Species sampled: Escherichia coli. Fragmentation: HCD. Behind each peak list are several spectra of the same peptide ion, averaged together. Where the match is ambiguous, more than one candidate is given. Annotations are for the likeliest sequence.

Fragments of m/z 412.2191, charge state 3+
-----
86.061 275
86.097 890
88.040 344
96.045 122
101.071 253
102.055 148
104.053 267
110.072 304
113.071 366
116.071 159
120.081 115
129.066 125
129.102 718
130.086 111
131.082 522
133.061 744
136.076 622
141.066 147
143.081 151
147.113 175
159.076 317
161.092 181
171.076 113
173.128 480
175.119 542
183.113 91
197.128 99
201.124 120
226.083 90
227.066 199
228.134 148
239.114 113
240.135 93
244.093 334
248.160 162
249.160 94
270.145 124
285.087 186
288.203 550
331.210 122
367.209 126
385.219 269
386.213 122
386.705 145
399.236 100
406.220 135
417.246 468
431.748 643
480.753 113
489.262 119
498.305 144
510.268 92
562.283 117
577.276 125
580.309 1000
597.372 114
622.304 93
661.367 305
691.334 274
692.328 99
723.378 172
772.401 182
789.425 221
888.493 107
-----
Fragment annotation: 147.113 -> y1 +K; 248.160 -> y2 +T; 385.219 -> y3 +H; 498.305 -> y4 +L; 661.367 -> y5 +Y; 789.425 -> y6 +Q; 888.493 -> y7 +V; 159.076 -> b2 +GT; 129.102 -> y1-H2O; 130.086 -> y1-NH3; 116.071 -> y2-NH3++; 367.209 -> y3-H2O; 772.401 -> y6-NH3; 386.213 -> y6-H2O++; 386.705 -> y6-NH3++; 580.309 -> y10-H2O++; 141.066 -> b2-H2O; 131.082 -> a2; 86.097 -> imm L/I; 101.071 -> imm Q; 110.072 -> imm H; 136.076 -> imm Y
Peptide candidates:
1) GTSTVQYLHTK - very high
PTMs: none
Theoretical neutral mass: 1233.6354 Da
Bond coverage: 8 of 10
Species: Escherichia coli
Order taken from the database: G1-T2, S3-T4